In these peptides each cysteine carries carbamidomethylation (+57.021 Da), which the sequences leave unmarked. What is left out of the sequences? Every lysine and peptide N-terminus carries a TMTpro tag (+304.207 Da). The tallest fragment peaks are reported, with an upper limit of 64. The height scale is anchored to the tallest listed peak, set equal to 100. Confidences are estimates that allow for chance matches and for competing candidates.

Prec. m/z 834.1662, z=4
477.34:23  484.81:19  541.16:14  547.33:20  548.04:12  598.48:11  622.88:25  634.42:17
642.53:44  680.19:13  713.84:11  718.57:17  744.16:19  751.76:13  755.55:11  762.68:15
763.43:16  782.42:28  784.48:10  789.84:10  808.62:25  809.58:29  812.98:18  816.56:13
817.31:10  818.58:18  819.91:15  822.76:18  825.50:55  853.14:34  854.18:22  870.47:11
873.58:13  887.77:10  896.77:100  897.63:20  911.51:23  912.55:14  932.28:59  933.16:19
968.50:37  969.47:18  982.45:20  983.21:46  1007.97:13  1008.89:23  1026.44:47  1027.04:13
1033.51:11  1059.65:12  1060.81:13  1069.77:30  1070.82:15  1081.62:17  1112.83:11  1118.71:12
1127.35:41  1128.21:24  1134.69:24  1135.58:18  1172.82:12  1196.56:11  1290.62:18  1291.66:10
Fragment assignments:
y4	873.58
y9^2+	744.16
y10^2+	809.58
y11^2+	853.14
y12^2+	896.77
y13^2+	932.28
y14^2+	982.45
y15^2+	1026.44
y16^2+	1069.77
y17^2+	1127.35
b5	782.42
b6	911.51
b7	968.50
b8	1081.62
b9	1196.56
b10^2+	642.53
b6 iso1	912.55
b7 iso1	969.47
Candidates, best first:
  EGSGFEGLDSSTASSMELEELRHEK (99%)
Monoisotopic mass: 3332.6328 Da
Backbone bonds with an ion: 13 of 24
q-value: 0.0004
Source protein: Golgin subfamily A member 5 (GOLGA5, Q8TBA6)
Observed mass: 3332.636 Da
Order not shown by the fragments: E1-F5, E17-L21, R22-K25

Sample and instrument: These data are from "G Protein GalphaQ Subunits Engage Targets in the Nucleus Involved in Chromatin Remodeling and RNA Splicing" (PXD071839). organism=Homo sapiens. Proteins were cut into peptides with trypsin. Instrument: Orbitrap Fusion (fragmentation by CID). The fragment scans are low resolution (about ±0.5 m/z).